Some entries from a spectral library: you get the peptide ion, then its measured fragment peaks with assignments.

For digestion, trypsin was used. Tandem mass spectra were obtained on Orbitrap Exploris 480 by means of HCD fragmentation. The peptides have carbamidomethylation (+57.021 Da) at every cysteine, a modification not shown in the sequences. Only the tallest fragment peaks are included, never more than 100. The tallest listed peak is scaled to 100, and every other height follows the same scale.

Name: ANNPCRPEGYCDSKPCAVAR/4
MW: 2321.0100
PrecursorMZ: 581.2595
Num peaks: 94
101.070 2
110.071 3
112.087 2 Imm-R-NH3
113.070 2
113.575 2
115.839 2
123.528 2
129.102 54
133.043 6 Imm-C(cam)
136.075 15 Imm-Y
138.055 3
141.065 22
147.113 2
152.035 4
158.092 9 a2
168.078 2 b2-H2O
169.061 27 b2-NH3
175.119 8 y1
184.072 2
185.165 4
186.087 66 b2
189.087 3
191.118 2
198.124 4 int(SK-H2O)
204.135 4
212.065 5
213.161 3
216.134 11 int(SK)
217.080 2
227.102 3 int(PE)
227.365 2
229.092 8 int(NN)
235.074 3
238.082 3
255.109 3
258.090 3 int(PC)
272.135 2 a3
276.065 4 int(CD)
283.104 12 b3-NH3
300.130 10 b3
323.147 4
337.176 25 y6++
349.870 2
357.062 3
388.512 2 y10+++
397.250 2
401.224 5 y7++
414.191 5 int(PCR)
416.258 4 y4
436.229 5 y8-NH3++
444.739 22 y8++
472.744 3
474.726 9
475.221 2
502.252 5 y9++
528.309 8
528.819 4
565.310 5
568.218 6
572.246 4
572.783 10
573.276 4
576.289 6 y5
611.724 3
640.280 3
663.789 3
666.778 4
673.344 100 y6
674.966 17 y17+++
675.311 22
675.637 15
675.781 12
676.771 3
692.311 4 y12++
692.806 4 y12++ isotope
712.983 4 y18+++
713.317 7 b6
754.991 4
801.447 3 y7
805.363 10 y14++
805.853 4
860.372 5
888.471 5 y8
937.361 4
944.474 6
948.451 3
964.397 3
1003.476 3
1135.429 11
1204.458 3
1222.461 5
1223.444 4
1249.455 3
2083.556 2
Conf.: firm